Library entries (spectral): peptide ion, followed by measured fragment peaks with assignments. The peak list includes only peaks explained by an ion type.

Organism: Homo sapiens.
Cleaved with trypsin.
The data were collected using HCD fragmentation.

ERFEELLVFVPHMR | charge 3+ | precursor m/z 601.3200
110.072 11 imm. H
120.081 219 imm. F
175.119 63 y1
219.149 90 VF-CO internal
222.113 32 y3^2
235.119 111 PH internal
247.143 56 VF internal
270.639 143 y4^2
289.132 14 y2-NH3
306.160 58 y2
366.159 22 PHM internal
426.193 24 y3-NH3
443.218 80 y3
459.240 37 b7^2
508.771 11 b8^2
523.244 79 y4-NH3
540.271 999 y4
562.263 38 b4
639.338 225 y5
691.304 213 b5
769.386 10 y6-NH3
776.394 31 a6
786.406 424 y6
804.388 363 b6
885.475 165 y7
899.463 31 b7-H2O
917.472 449 b7
998.552 32 y8
1016.539 267 b8
1135.613 28 a9
1163.608 116 b9
Assignment confidence: almost certain

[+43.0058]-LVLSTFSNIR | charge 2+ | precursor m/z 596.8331
185.164 99 VL-CO internal
201.124 27 LS internal
213.159 93 VL internal
228.170 76 a2
256.165 752 b2
282.182 19 VLS-H2O internal
288.201 34 y2
300.189 23 VLS internal
360.193 44 y6-H2O^2
369.249 157 b3
402.245 42 y3
438.272 37 b4-H2O
456.285 22 b4
489.277 167 y4
636.344 240 y5
737.392 360 y6
806.412 42 y7-H2O
807.404 29 y7-NH3
824.423 999 y7
919.498 56 y8-H2O
920.490 33 y8-NH3
937.508 660 y8
1036.575 154 y9
Assignment confidence: highly likely